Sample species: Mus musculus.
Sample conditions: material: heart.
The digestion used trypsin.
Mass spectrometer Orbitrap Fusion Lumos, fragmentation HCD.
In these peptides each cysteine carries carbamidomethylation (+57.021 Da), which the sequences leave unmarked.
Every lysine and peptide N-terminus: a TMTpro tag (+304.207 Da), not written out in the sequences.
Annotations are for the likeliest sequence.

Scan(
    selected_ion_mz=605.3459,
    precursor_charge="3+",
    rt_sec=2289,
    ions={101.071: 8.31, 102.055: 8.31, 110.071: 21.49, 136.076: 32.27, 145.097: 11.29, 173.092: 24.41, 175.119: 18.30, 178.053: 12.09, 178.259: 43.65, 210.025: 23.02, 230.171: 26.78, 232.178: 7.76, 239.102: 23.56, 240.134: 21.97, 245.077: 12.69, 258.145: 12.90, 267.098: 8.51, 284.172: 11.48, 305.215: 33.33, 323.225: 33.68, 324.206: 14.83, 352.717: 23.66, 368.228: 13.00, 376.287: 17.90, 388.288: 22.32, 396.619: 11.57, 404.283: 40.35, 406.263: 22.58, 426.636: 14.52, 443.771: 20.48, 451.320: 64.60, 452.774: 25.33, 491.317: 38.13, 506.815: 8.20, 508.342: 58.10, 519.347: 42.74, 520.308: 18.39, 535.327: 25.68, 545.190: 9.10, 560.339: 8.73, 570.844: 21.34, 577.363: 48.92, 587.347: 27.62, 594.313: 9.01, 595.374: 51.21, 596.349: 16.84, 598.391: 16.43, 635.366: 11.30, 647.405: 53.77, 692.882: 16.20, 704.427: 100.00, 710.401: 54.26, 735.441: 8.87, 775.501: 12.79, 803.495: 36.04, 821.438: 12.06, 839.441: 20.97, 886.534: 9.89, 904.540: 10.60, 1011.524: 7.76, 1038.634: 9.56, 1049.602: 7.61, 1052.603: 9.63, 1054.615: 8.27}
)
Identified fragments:
- y1 +K, 451.320
- y2 +G, 508.342
- y3 +S, 595.374
- y4 +D, 710.401
- y5 +E, 839.441
- y7 +TA, 1011.524
- b1 +T, 406.263
- b2 +I, 519.347
- b3 +Q, 647.405
- b4 +G, 704.427
- b5 +V, 803.495
- b6 +T, 904.540
- y2-NH3, 491.317
- y3-H2O, 577.363
- y5-H2O, 821.438
- b6-H2O, 886.534
- a5, 775.501
- internal TA-CO, 145.097
- internal TA, 173.092
- internal GVT-H2O, 240.134
- internal ED, 245.077
- internal GVT, 258.145
- Q immonium, 101.071
- E immonium, 102.055
- intact tag, 305.215
Peptide call: TIQGVTAEDSGK
Reliability: 99%
PTMs: only the fixed ones
Chemical formula: C65[13C]14H134N16[15N]4O27
Monoisotopic mass: 1813.0078 Da
Precursor error: +4.4 ppm
Bonds covered: 11 of 11
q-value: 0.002
Protein's organism: Mus musculus
Precursor neutral mass: 1813.016 Da
Order not shown by the fragments: none